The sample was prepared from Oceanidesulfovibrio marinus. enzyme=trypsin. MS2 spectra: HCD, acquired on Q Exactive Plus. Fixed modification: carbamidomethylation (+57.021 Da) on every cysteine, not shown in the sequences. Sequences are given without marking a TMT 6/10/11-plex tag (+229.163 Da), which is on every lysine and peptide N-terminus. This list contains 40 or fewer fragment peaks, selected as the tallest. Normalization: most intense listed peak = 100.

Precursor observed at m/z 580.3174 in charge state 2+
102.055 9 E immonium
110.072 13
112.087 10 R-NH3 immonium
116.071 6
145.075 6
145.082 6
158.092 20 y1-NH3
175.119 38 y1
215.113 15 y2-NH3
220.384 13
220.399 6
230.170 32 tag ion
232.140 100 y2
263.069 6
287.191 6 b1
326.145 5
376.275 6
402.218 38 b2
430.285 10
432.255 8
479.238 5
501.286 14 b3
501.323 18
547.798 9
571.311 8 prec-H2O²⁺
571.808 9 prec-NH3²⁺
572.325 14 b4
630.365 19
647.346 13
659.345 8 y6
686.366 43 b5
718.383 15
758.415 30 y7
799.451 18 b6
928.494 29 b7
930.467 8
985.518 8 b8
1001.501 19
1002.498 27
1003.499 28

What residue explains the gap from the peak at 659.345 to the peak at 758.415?
Difference 99.070, in line with valine (V) (residue mass 99.068).

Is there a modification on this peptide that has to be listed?
Negative.

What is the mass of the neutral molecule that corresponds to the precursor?
Take the m/z, subtract 1.00728, multiply what remains by 2, and you get 1158.620 Da.

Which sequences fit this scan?
GDVANLEGR
How sure: 99%

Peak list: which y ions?
y1, y2, y6 and y7.

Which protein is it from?
Pyridine nucleotide-disulfide oxidoreductase (E8L03_03750, A0ABX6NCM5), residues 311 to 319 (other genes whose proteins hold it: 1).